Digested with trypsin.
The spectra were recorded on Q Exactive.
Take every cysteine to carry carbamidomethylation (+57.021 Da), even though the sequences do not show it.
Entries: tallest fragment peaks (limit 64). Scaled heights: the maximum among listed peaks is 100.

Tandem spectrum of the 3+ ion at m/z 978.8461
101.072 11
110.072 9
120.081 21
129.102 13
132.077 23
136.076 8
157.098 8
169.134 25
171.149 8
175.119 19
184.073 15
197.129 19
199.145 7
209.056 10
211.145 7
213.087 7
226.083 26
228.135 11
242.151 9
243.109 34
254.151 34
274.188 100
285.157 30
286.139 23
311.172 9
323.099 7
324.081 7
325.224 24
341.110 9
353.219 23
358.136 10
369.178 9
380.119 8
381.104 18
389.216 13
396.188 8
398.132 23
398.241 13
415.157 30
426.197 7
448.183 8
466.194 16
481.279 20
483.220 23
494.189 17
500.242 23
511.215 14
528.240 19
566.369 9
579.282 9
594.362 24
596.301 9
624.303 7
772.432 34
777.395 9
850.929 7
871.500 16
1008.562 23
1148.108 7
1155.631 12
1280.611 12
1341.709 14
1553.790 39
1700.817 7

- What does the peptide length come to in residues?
  Number of residues: 26.

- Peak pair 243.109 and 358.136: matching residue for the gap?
  The residue mass of aspartate (D) is 115.027, which matches the gap of 115.027.

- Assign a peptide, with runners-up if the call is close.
  NQDGLLPVGVQLFPDWFHVGQVVDVR, probability 0.99

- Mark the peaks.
  101.072 Imm-Q, 110.072 Imm-H, 120.081 Imm-F, 129.102 internal VG-CO, 157.098 internal VG, 169.134 internal PV-CO, 171.149 internal VV-CO, 175.119 y1, 197.129 internal PV, 199.145 internal VV, 211.145 internal LP, 213.087 internal PD, 226.083 b2-NH3, 228.135 internal VQ, 242.151 internal QL, 243.109 b2, 254.151 internal PVG, 274.188 y2, 285.157 internal GVQ, 286.139 internal DGL, 341.110 b3-NH3, 353.219 internal PVGV, 358.136 b3, 389.216 y3, 398.132 b4-NH3, 398.241 internal GVQL, 415.157 b4, 481.279 internal PVGVQ, 511.215 b5-NH3, 528.240 b5, 594.362 internal PVGVQL, 624.303 b6-NH3, 772.432 y7, 777.395 y13²⁺, 850.929 y14²⁺, 871.500 y8, 1008.562 y9, 1155.631 y10, 1341.709 y11, 1553.790 y13

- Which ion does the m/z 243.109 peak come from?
  m/z 243.109, ion b2, the first 2 residues (NQ), charge 1+.

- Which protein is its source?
  Large ribosomal subunit protein uL3m (mrpl9, Q1K8T6), residues 192 to 217.